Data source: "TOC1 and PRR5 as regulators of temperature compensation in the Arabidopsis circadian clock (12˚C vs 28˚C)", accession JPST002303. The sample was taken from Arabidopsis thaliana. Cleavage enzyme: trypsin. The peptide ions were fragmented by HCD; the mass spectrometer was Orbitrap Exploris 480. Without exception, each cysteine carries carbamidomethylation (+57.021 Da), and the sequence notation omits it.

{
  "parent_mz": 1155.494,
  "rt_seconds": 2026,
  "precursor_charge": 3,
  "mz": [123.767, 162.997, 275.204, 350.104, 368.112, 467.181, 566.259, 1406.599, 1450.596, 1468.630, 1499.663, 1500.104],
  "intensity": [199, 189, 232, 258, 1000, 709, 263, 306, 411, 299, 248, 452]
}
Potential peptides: {"DDHVVSGNGGDAQSSCTRPEM[Oxidation]EGESADVEVSAR": "60%", "something else": "40%"}
Fragment annotation: 1406.60 is y(27)^2 | 1499.66 is y(29)^2 | 467.18 is b(4) | 566.26 is b(5) | 350.10 is b(3)-18